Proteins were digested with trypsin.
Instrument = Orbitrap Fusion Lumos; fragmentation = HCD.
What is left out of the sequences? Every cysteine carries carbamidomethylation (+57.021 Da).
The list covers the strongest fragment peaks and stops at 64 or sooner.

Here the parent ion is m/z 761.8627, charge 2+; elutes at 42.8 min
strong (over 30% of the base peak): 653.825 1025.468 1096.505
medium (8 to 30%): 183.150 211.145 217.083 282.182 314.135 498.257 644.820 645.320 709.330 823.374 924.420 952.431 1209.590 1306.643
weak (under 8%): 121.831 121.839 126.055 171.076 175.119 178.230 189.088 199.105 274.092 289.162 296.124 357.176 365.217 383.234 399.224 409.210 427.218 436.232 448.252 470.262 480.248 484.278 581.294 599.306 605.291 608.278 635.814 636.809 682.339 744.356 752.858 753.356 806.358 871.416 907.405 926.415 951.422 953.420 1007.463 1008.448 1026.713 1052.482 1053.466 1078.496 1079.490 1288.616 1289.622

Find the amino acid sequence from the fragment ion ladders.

For the precursor at m/z 761.8627 in charge state 2+, the neutral mass is 1521.711 Da.

y series from the C-terminal end, starting value H2O + H+ (19.018):
y1 175.119: +156.101 = R
y2 289.162: +114.043 = N
y3 436.232: +147.070 = F
y5 608.278: +172.046 = a gap consistent with D + G
y6 709.330: +101.052 = T
y7 823.374: +114.044 = N
y8 924.420: +101.046 = T
y9 1025.468: +101.048 = T
y10 1096.505: +71.037 = A
y11 1209.590: +113.085 = L/I
y12 1306.643: +97.053 = P
Gap between the last y ion and the whole peptide (MH+): 216.08 = a gap consistent with D + T, or E + S

b ions read from the N-terminal end; the starting point is a proton (1.007):
b2 217.083: +216.076 = a gap consistent with D + T, or E + S
b3 314.135: +97.052 = P
b4 427.218: +113.083 = L/I
b5 498.257: +71.039 = A
b6 599.306: +101.049 = T

These singly charged ions give only part of the sequence: <gap 216.076>PLATTNT<gap 172.046>FNR. L stands for leucine or isoleucine, which have the same mass.

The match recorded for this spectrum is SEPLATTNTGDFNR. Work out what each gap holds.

216.076: SE, 216.075 by calculation
172.046: GD, 172.048 by calculation
Calculated mass 1521.706 Da; observed 1521.711 Da.

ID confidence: 0.99
Peak identities: 175.119 y1, 183.150 internal-PL-CO, 189.088 a2, 211.145 internal-PL, 217.083 b2, 282.182 internal-PLA, 289.162 y2, 296.124 b3-H2O, 314.135 b3, 399.224 a4, 409.210 b4-H2O, 427.218 b4, 436.232 y3, 470.262 a5, 480.248 b5-H2O, 484.278 internal-PLATT, 498.257 b5, 581.294 b6-H2O, 599.306 b6, 608.278 y5, 644.820 y12-H2O(2+), 645.320 y12-H2O(2+) 13C, 653.825 y12(2+), 682.339 b7-H2O, 709.330 y6, 752.858 prec-H2O(2+), 753.356 prec-NH3(2+), 823.374 y7, 924.420 y8, 1007.463 y9-H2O, 1008.448 y9-NH3, 1025.468 y9, 1078.496 y10-H2O, 1079.490 y10-H2O 13C, 1096.505 y10, 1209.590 y11, 1289.622 y12-NH3, 1306.643 y12